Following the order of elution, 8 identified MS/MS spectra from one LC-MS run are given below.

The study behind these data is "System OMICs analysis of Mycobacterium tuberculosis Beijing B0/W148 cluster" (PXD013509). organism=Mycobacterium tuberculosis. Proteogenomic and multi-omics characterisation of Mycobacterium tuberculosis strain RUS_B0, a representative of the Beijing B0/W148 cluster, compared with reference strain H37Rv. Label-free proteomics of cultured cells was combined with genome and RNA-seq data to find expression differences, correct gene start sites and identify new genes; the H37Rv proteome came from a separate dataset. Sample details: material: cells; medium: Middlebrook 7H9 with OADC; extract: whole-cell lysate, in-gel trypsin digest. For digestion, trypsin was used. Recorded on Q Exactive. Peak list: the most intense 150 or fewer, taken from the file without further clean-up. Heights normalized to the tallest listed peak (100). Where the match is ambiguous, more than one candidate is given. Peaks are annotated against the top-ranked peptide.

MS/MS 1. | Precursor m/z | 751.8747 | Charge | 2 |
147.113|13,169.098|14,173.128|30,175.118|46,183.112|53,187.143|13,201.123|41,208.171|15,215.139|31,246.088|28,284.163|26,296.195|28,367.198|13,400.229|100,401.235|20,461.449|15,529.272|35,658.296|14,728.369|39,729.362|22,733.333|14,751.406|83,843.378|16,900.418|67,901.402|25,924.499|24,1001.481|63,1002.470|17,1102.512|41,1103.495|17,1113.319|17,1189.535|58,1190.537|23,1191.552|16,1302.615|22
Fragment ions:
ion	m/z
internal PA	169.098
a2	173.128
y1	175.118
b2-H2O	183.112
internal TL-CO	187.143
b2	201.123
internal TL	215.139
b3-H2O	296.195
y4	400.229
y4 13C	401.235
y5	529.272
y7	728.369
y9	900.418
y11	1102.512
y12	1189.535
y12 13C	1190.537
y13	1302.615
Possible peptides: {"VTLSTTGN[+0.9840]AQEPAGR": "90%", "VTLSTTGNAQ[+0.9840]EPAGR": "10%"}

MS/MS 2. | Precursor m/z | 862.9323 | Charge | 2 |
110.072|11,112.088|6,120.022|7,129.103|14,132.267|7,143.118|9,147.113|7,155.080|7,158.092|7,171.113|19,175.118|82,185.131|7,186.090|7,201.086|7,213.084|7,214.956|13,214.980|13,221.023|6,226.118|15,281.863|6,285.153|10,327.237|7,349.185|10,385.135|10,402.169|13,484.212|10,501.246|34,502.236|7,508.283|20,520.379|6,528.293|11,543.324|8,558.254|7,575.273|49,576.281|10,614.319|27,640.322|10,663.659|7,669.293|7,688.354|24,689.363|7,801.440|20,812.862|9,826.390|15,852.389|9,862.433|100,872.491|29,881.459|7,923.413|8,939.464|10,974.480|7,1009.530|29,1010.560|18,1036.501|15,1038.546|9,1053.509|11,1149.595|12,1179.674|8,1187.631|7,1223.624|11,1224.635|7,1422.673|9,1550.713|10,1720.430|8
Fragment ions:
ion	m/z
immonium H	110.072
immonium R-NH3	112.088
y1-NH3	158.092
y1	175.118
b2	201.086
y3	349.185
y5-NH3	558.254
y5	575.273
y5 13C	576.281
y6	688.354
y6 13C	689.363
y7	801.440
b9	852.389
prec++	862.433
y8	872.491
b10	923.413
y9	1009.530
b11	1036.501
b12	1149.595
Possible peptides: {"AEAGDTGIHALLPESSR with an M+1 precursor": "99%"}

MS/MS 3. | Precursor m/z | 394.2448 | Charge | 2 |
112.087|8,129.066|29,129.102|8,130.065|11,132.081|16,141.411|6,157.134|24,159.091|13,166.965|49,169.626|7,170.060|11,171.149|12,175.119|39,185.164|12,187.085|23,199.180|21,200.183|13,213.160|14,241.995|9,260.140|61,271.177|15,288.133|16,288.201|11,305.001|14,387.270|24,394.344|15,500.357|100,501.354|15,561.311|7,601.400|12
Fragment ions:
ion	m/z
immonium R-NH3	112.087
b2	129.066
y1	175.119
y2-NH3	271.177
y2	288.201
y3	387.270
y4	500.357
Possible peptides: {"GASAIVLR with an M+1 precursor": "98%"}

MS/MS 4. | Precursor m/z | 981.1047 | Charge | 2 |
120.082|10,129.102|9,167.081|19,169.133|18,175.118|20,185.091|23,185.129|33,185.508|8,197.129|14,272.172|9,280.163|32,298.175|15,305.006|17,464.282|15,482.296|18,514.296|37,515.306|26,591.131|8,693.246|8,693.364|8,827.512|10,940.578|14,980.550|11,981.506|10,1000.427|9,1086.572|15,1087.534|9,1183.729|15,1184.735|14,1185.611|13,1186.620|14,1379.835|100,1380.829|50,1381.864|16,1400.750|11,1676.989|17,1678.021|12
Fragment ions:
ion	m/z
y1	175.118
b2	185.129
y2	272.172
internal PSL-H2O	280.163
internal PSL	298.175
y8	827.512
y9	940.578
y12	1183.729
y12 13C	1184.735
y14	1379.835
y14 13C	1380.829
y17	1676.989
Possible peptides: {"LAVPSLPVGSVLTVGLGKPR with an M+1 precursor": "90%"}

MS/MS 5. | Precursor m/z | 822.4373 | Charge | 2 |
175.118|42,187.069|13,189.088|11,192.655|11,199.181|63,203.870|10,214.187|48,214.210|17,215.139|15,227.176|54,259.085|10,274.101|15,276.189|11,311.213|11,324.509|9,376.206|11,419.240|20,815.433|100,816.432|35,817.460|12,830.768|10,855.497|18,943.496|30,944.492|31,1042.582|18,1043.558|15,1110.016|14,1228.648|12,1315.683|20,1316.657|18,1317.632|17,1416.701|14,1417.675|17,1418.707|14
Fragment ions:
ion	m/z
y1	175.118
internal GE	187.069
internal TS	189.088
a2	199.181
internal LT	215.139
b2	227.176
internal SGE	274.101
y3	419.240
y7	815.433
y7 13C	816.432
y8	944.492
y9	1043.558
y12	1316.657
y13	1417.675
Possible peptides: {"ILTSGEVQ[+0.9840]PAIDMLR": "90%"}

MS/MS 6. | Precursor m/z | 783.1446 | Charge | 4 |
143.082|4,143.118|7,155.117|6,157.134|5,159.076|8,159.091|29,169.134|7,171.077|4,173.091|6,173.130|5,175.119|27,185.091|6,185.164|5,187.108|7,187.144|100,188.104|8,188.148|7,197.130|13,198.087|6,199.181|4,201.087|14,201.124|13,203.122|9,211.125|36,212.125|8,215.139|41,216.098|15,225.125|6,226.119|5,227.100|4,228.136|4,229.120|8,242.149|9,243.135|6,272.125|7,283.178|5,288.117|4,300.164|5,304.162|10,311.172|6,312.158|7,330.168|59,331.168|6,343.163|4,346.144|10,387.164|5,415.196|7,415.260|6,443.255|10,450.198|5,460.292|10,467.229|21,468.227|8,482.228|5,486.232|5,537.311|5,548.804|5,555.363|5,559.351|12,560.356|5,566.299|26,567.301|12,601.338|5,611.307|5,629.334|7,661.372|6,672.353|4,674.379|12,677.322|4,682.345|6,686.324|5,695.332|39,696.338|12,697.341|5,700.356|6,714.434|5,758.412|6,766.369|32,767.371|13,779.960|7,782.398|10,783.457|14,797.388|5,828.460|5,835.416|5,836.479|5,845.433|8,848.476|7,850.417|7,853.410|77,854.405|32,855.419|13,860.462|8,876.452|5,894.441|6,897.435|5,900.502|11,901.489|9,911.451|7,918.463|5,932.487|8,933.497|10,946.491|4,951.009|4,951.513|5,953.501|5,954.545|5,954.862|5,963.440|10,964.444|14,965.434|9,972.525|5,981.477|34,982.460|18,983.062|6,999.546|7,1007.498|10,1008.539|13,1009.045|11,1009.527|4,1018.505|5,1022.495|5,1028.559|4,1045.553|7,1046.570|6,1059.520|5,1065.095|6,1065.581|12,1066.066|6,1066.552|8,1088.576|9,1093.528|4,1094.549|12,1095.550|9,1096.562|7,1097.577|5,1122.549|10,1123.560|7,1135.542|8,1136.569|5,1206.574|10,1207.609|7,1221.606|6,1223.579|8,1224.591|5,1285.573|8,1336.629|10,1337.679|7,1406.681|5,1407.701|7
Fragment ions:
ion	m/z
internal SA	159.076
immonium W	159.091
internal AE-CO	173.091
y1	175.119
a2	187.144
internal QS-CO	188.104
a2 13C	188.148
b2-H2O	197.130
internal QS-H2O	198.087
internal AE	201.087
internal LD-CO	201.124
b2	215.139
internal QS	216.098
internal IE-H2O	225.125
internal LD	229.120
internal LQ	242.149
internal IE	243.135
internal AEA	272.125
internal SAE	288.117
y2	304.162
b3-H2O	312.158
b3	330.168
b3 13C	331.168
internal WAE	387.164
internal DLW	415.196
b4	443.255
y3-NH3	450.198
y3	467.229
y3 13C	468.227
y8-H2O++	482.228
internal DLWA	486.232
y4	566.299
y4 13C	567.301
a5	601.338
b5-H2O	611.307
b5	629.334
y5-H2O	677.322
b6-H2O	682.345
y5	695.332
y5 13C	696.338
y5 13C2	697.341
b6	700.356
y6	766.369
y6 13C	767.371
y7	853.410
b17++	953.501
y8-H2O	963.440
y8-NH3	964.444
y8	981.477
y9	1094.549
y9 13C	1095.550
y9 13C2	1096.562
y10-NH3	1206.574
y10	1223.579
y10 13C	1224.591
y12	1407.701
Possible peptides: {"TLDLWAEALQAHKDEAIEIQSAEVYER with an M+1 precursor": "98%"}

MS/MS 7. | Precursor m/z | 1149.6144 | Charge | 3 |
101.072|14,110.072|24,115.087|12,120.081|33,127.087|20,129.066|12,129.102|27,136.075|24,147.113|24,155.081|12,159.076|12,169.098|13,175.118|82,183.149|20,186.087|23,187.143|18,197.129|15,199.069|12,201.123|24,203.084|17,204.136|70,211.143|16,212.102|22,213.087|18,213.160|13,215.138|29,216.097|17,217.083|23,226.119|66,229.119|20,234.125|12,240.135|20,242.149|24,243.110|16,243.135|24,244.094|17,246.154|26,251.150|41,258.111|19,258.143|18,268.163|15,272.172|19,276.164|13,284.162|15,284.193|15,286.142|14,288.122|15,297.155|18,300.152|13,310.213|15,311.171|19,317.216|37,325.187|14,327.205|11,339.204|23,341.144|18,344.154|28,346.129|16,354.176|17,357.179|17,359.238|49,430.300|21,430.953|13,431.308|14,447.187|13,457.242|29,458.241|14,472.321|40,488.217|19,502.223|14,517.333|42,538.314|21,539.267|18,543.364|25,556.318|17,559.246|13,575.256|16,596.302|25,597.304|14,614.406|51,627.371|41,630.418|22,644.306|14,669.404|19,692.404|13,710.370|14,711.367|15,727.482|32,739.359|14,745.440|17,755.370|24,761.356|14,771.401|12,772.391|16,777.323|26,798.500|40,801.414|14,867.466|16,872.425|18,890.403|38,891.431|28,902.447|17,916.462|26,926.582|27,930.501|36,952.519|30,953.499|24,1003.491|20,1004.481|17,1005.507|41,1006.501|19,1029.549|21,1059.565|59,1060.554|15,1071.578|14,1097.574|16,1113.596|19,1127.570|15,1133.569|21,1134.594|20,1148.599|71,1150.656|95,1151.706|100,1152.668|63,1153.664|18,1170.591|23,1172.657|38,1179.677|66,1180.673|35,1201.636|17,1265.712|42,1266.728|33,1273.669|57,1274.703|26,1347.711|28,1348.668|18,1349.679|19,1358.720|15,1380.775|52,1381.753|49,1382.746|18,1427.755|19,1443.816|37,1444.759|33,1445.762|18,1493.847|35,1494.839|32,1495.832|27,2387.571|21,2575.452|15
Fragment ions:
ion	m/z
immonium Q	101.072
immonium H	110.072
immonium F	120.081
y1	175.118
internal AGL	242.149
internal DAG	244.094
y2	246.154
b2	251.150
internal GPI	268.163
internal AIAA	327.205
internal PIQ	339.204
internal PQD	341.144
internal PQQ	354.176
internal DAGL	357.179
y3	359.238
y4	472.321
internal PQDF	488.217
y5	543.364
y6	614.406
y7	727.482
b16++	891.431
y9	926.582
b9	1005.507
y21-NH3++	1097.574
b10	1133.569
y11	1151.706
y12	1265.712
b12	1347.711
y13	1380.775
y27++	1427.755
y14	1493.847
y14 13C	1494.839
y14 13C2	1495.832
Possible peptides: {"LHPQDFGPIQTLFTDAGLLDNPQQAIAALLAR with an M+2 precursor": "99%"}

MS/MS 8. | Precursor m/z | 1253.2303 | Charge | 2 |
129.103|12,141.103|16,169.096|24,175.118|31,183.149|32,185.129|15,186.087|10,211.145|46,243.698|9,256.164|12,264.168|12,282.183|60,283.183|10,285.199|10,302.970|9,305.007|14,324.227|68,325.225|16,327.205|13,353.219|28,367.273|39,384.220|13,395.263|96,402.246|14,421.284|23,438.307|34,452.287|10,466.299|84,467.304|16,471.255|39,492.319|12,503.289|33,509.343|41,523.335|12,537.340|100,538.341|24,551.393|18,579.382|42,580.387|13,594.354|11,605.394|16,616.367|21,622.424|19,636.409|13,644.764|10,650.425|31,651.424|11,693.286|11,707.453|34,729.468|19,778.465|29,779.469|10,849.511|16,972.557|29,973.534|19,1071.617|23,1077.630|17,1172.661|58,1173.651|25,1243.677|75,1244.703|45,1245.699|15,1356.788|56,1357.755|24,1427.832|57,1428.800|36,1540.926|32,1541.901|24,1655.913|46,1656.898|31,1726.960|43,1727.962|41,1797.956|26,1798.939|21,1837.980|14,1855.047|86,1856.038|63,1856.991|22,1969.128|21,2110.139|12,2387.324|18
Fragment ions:
ion	m/z
a2	141.103
b2	169.096
y1	175.118
internal PL-CO	183.149
internal LA	185.129
internal PL	211.145
internal LAA	256.164
b3-H2O	264.168
b3	282.183
b3 13C	283.183
internal PLL	324.227
a4	367.273
b4	395.263
y3	402.246
a5	438.307
b5	466.299
b5 13C	467.304
y4	503.289
a6	509.343
b6	537.340
b6 13C	538.341
internal PLLAAL	579.382
internal PLLAAL 13C	580.387
y5	616.367
a7	622.424
b7	650.425
b7 13C	651.424
b8	707.453
y6	729.468
b10	849.511
y8	972.557
y9	1071.617
b12	1077.630
y10	1172.661
y11	1243.677
y12	1356.788
y13	1427.832
y14	1540.926
y15	1655.913
y16	1726.960
y16 13C	1727.962
y18-NH3	1837.980
y18	1855.047
y18 13C	1856.038
Possible peptides: {"APLLAALGAADLALATVNELITNLR with an M+1 precursor": "99%"}